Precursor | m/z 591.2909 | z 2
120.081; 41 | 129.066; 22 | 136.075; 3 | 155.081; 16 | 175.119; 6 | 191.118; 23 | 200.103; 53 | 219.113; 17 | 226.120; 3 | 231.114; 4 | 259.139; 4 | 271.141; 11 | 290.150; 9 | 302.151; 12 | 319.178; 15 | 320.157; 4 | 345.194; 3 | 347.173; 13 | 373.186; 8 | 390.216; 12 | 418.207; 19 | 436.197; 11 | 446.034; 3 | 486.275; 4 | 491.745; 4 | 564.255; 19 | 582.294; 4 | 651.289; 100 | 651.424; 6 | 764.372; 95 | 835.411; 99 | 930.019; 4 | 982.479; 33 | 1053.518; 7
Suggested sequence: GAAFAISQC[Carbamidomethyl]TR - firm, 99%
PTMs: carbamidomethylation on C9
Elemental formula: C49H80N16O16S
Calculated mass: 1180.5659 Da
Mass error: +1.1 ppm
Explained intensity: 88%
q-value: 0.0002
Observed mass: 1180.567 Da
Fragment annotation:
175.119 y1
436.197 y3
564.255 y4
651.289 y5
764.372 y6
835.411 y7
982.479 y8
491.745 y8^2
1053.518 y9
129.066 b2
200.103 b3
347.173 b4
418.207 b5
259.139 y2-NH3
319.178 a4
390.216 a5
191.118 AF-CO internal
219.113 AF internal
290.150 AAF internal
120.081 immonium F

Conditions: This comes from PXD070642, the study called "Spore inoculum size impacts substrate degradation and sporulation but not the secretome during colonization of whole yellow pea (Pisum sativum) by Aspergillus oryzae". The study's record names Lathyrus oleraceus and Aspergillus oryzae RIB40. Sample conditions: material: aqueous extract of colonized pea; time: 7 days; medium: whole yellow pea (solid-state fermentation). Protein cleavage by trypsin. Data acquired on Orbitrap Exploris 480.